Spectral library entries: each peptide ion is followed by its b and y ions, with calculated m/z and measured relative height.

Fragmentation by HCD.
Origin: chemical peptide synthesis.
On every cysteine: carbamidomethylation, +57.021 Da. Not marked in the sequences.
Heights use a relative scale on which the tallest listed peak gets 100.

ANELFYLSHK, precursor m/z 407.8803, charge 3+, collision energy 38
147.113[35] [y1]; 186.087[55] [b2]; 284.172[81] [y2]; 315.130[38] [b3]; 371.204[100] [y3]; 397.713[6] [y6²⁺]
428.214[6] [b4]; 484.288[67] [y4]; 647.351[55] [y5]; 794.420[29] [y6]; 907.504[5] [y7]

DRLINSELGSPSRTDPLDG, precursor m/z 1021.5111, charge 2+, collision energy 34
272.135[2] [b2]; 304.150[1] [y3]; 385.219[1] [b3]; 401.203[3] [y4]; 498.303[1] [b4]; 516.230[1] [y5]
612.346[1] [b5]; 699.378[1] [b6]; 713.376[2] [b13²⁺]; 763.900[14] [b14²⁺]; 821.413[100] [b15²⁺]; 828.421[3] [b7]
926.482[4] [b17²⁺]; 941.505[1] [b8]; 957.464[2] [y9]; 963.998[12] [y18²⁺]; 983.995[24] [b18²⁺]; 998.527[1] [b9]
1044.496[1] [y10]; 1085.559[3] [b10]; 1101.517[1] [y11]; 1214.601[1] [y12]; 1343.644[1] [y13]; 1430.676[1] [y14]
1544.719[1] [y15]

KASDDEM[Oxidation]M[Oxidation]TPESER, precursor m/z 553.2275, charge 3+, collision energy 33
175.119[8] [y1]; 200.139[3] [b2]; 287.171[3] [b3]; 309.148[29] [y5²⁺]; 359.672[3] [y6²⁺]; 391.194[10] [y3]
397.155[16] [b7²⁺]; 402.198[3] [b4]; 470.673[5] [b8²⁺]; 517.225[11] [b5]; 617.289[100] [y5]; 646.268[19] [b6]
718.337[14] [y6]; 793.303[20] [b7]; 865.372[3] [y7]; 940.339[4] [b8]

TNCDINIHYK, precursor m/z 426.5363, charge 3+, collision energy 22
147.113[4] [y1]; 216.098[22] [b2]; 224.121[2] [y3²⁺]; 280.663[1] [y4²⁺]; 310.176[11] [y2]; 337.685[9] [y5²⁺]
376.129[1] [b3]; 394.227[22] [y6²⁺]; 447.235[16] [y3]; 451.740[17] [y7²⁺]; 484.716[1] [b8²⁺]; 491.155[7] [b4]
531.755[100] [y8²⁺]; 560.319[10] [y4]; 588.777[41] [y9²⁺]; 604.240[1] [b5]; 674.362[18] [y5]; 718.282[2] [b6]
787.446[7] [y6]; 902.473[6] [y7]

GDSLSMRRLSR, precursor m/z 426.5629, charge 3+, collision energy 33
173.056[100] [b2]; 175.119[61] [y1]; 260.088[61] [b3]; 262.151[21] [y2]; 266.172[26] [y4²⁺]; 344.222[9] [y5²⁺]
373.172[5] [b4]; 375.235[40] [y3]; 409.743[12] [y6²⁺]; 452.227[16] [b8²⁺]; 453.259[82] [y7²⁺]; 509.801[37] [y8²⁺]
552.285[20] [b10²⁺]; 553.317[74] [y9²⁺]; 610.830[9] [y10²⁺]; 747.345[3] [b7]

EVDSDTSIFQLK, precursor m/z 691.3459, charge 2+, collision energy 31
147.113[100] [y1]; 229.118[46] [b2]; 260.197[27] [y2]; 388.255[15] [y3]; 476.261[8] [y8²⁺]; 535.324[31] [y4]
577.290[9] [y10²⁺]; 648.408[12] [y5]; 735.440[31] [y6]; 836.488[34] [y7]; 951.515[25] [y8]; 1038.547[20] [y9]
1153.573[47] [y10]

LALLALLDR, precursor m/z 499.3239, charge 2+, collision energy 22
175.119[3] [y1]; 185.128[51] [b2]; 290.146[10] [y2]; 294.179[1] [y5²⁺]; 298.213[63] [b3]; 350.721[2] [y6²⁺]
403.230[25] [y3]; 407.263[35] [y7²⁺]; 411.297[23] [b4]; 442.782[2] [y8²⁺]; 482.334[20] [b5]; 516.314[42] [y4]
587.351[100] [y5]; 595.418[10] [b6]; 700.435[52] [y6]; 708.502[3] [b7]; 813.519[45] [y7]; 823.529[1] [b8]
884.556[10] [y8]

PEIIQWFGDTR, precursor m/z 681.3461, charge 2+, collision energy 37
175.119[8] [y1]; 227.103[100] [b2]; 276.167[80] [y2]; 340.187[42] [b3]; 391.194[1] [y3]; 448.215[5] [y4]
453.271[4] [b4]; 581.329[2] [b5]; 595.283[13] [y5]; 767.409[1] [b6]; 781.363[25] [y6]; 909.421[28] [y7]
1022.505[30] [y8]; 1135.589[17] [y9]; 1264.632[9] [y10]

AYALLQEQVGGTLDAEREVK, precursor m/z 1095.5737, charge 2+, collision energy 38
147.113[3] [y1]; 235.108[60] [b2]; 306.145[100] [b3]; 375.224[2] [y3]; 419.229[22] [b4]; 531.325[12] [y4]
532.313[8] [b5]; 660.367[6] [y5]; 660.372[6] [b6]; 731.405[45] [y6]; 789.414[4] [b7]; 846.432[8] [y7]
959.516[3] [y8]; 1060.563[3] [y9]; 1117.585[9] [y10]; 1174.606[56] [y11]; 1273.675[32] [y12]; 1401.733[15] [y13]
1530.776[13] [y14]; 1530.780[13] [b15]; 1658.834[3] [y15]

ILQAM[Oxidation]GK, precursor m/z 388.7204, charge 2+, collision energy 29
147.113[100] [y1]; 204.134[18] [y2]; 227.175[19] [b2]; 351.170[35] [y3]; 422.207[67] [y4]; 550.265[83] [y5]
663.349[81] [y6]

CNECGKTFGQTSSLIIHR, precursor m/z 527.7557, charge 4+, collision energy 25
175.119[23] [y1]; 269.677[31] [y4²⁺]; 275.081[20] [b2]; 312.178[36] [y2]; 369.735[11] [y6²⁺]; 404.123[11] [b3]
413.251[8] [y7²⁺]; 425.262[100] [y3]; 463.775[20] [y8²⁺]; 515.623[7] [y14³⁺]; 538.346[73] [y4]; 556.315[28] [y10²⁺]
568.966[8] [y15³⁺]; 591.737[20] [b10²⁺]; 611.981[27] [y16³⁺]; 651.430[12] [y5]; 738.462[37] [y6]; 825.494[12] [y7]

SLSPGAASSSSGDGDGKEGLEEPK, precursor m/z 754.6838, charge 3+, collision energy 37
147.113[12] [y1]; 201.123[58] [b2]; 244.166[100] [y2]; 288.155[14] [b3]; 373.208[5] [y3]; 401.203[1] [y7²⁺]
493.761[5] [y9²⁺]; 502.251[8] [y4]; 551.275[1] [y10²⁺]; 579.786[7] [y11²⁺]; 615.335[4] [y5]; 637.299[2] [y12²⁺]
665.810[5] [y13²⁺]; 672.356[20] [y6]; 709.326[8] [y14²⁺]; 752.842[9] [y15²⁺]; 796.358[11] [y16²⁺]; 801.399[21] [y7]
839.874[18] [y17²⁺]; 875.392[11] [y18²⁺]; 910.911[4] [y19²⁺]; 929.494[3] [y8]; 939.422[12] [y20²⁺]; 986.515[19] [y9]
987.948[8] [y21²⁺]; 1031.464[3] [y22²⁺]; 1101.542[4] [y10]; 1158.564[15] [y11]; 1273.591[4] [y12]; 1330.612[10] [y13]
1417.644[7] [y14]; 1504.676[6] [y15]; 1591.708[4] [y16]; 1678.740[3] [y17]

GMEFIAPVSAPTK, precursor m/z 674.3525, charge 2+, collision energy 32
147.113[5] [y1]; 189.069[40] [b2]; 248.160[4] [y2]; 318.112[51] [b3]; 345.213[59] [y3]; 350.205[7] [y7²⁺]
385.724[1] [y8²⁺]; 416.250[13] [y4]; 465.180[16] [b4]; 503.282[22] [y5]; 578.264[3] [b5]; 602.351[4] [y6]
649.301[2] [b6]; 699.404[100] [y7]; 770.441[98] [y8]; 883.525[41] [y9]; 1030.593[23] [y10]; 1159.636[6] [y11]